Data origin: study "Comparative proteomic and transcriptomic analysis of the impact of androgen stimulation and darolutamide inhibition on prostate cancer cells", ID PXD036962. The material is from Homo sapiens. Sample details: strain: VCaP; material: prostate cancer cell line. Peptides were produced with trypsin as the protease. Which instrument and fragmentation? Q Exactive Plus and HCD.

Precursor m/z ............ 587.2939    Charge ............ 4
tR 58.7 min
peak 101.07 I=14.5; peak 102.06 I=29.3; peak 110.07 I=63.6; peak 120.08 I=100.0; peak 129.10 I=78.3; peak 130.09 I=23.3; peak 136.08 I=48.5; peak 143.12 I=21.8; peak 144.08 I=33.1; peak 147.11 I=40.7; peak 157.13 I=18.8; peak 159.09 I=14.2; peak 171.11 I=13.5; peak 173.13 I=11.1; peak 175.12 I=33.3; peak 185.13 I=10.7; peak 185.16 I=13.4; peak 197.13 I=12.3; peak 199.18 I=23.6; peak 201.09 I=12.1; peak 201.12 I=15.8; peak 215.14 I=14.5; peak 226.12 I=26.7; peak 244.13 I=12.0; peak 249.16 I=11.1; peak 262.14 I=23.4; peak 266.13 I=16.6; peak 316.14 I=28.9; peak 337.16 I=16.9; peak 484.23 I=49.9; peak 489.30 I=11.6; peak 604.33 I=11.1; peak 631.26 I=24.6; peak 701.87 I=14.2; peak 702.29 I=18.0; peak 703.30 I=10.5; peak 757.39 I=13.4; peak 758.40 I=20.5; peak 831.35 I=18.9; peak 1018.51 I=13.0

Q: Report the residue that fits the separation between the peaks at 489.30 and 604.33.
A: Taking the difference yields 115.03, in agreement with aspartate (D), residue mass 115.03.

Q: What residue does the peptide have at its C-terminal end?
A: Lysine, K.

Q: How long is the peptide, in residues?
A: Residues: 20.

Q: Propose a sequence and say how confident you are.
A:
* HQAFM[Oxidation]AELAANKDWLDKVDK: secure

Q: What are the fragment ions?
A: imm(Q) 101.07, imm(E) 102.06, imm(H) 110.07, imm(F) 120.08, y1-H2O 129.10, y1-NH3 130.09, y1 147.11, internal LA-CO 157.13, imm(W) 159.09, internal LA 185.13, internal AE 201.09, y2-H2O 244.13, y2 262.14, b2 266.13, b5++ 316.14, b3 337.16, b4 484.23, y4 489.30, y5 604.33, b5 631.26, y12++ 701.87, y13++ 758.40, b7 831.35, y8 1018.51

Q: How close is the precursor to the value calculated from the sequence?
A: The error is -0.4 ppm relative to the theoretical m/z of 587.2941.